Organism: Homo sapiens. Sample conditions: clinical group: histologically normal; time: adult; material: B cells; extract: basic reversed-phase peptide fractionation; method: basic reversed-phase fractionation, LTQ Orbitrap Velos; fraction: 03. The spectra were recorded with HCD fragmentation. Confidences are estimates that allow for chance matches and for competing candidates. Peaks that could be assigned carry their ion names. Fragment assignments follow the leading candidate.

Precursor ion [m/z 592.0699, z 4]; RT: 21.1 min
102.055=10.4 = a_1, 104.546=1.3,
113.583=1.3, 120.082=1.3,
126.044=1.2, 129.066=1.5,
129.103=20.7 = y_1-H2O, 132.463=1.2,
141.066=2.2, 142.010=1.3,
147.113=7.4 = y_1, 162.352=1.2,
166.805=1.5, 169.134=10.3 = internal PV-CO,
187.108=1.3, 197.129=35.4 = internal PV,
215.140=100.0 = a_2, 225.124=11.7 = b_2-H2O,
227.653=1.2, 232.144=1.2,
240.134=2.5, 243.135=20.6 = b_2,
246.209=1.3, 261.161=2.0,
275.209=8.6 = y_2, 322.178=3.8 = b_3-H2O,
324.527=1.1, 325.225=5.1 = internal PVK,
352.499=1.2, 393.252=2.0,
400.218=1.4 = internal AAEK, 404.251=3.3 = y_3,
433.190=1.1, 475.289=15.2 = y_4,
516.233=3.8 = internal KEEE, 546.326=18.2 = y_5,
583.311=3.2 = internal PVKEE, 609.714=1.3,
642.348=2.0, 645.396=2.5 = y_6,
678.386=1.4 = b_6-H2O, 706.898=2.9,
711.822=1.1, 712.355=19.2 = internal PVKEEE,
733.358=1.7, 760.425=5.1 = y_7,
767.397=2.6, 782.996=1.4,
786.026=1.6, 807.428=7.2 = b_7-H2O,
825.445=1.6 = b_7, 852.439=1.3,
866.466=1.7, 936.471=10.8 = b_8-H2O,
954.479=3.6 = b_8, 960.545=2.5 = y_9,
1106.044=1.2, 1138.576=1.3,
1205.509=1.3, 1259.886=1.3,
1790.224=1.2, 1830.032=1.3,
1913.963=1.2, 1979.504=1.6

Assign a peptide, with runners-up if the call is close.
ELPVKEEEPPEKTVDVAAEKK
Assignment confidence: very high
Other candidates: none

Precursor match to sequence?
Compared with the calculated m/z (592.0679), the error amounts to +3.4 ppm.

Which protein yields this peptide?
SAP domain-containing ribonucleoprotein (SARNP, P82979), residues 69 to 89.

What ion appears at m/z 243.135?
The m/z 243.135 peak is b_2, meaning the first 2 residues (EL), charge 1+.

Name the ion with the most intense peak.
m/z 215.140, ion a_2, the first 2 residues (EL), charge 1+, minus CO.